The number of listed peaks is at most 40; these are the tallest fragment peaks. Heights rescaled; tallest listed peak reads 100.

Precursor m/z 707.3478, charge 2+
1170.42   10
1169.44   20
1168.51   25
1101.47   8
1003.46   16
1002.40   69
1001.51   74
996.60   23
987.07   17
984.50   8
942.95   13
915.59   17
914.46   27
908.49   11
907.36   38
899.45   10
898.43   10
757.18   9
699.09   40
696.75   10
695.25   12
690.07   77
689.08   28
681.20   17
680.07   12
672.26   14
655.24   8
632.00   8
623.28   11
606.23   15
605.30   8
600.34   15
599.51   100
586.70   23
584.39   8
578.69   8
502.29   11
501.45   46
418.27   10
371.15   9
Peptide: SEPVPEKNDGDVK
Estimated confidence: probable, 90%
Next best: none found
PTMs: none
Formula: C59H96N16O24
Calculated mass: 1412.6783 Da
Mass error: +1.9 ppm
Explained intensity: 34%
Bonds covered: 4 of 12
Precursor neutral mass: 1412.681 Da
Order not fixed by the main ion series: S1-E2, P3-V4, P5-D9, G10-D11, V12-K13
Peaks accounted for: 418.27 is y4 | 1001.51 is y9 | 501.45 is y9^2 | 599.51 is y11^2 | 996.60 is b9 | 1168.51 is b11 | 984.50 is y9-17 | 1169.44 is b11 M+1

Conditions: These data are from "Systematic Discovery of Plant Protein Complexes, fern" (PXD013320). The sample was prepared from Ceratopteris richardii. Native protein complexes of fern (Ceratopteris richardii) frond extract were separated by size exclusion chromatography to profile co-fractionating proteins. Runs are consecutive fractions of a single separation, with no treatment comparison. Sample conditions: run type: fraction series; material: frond extract; extract: native extract, size exclusion chromatography. Digest: trypsin. MS/MS acquired on Orbitrap Fusion. Fragment masses are of low resolution, good to about 0.5 m/z.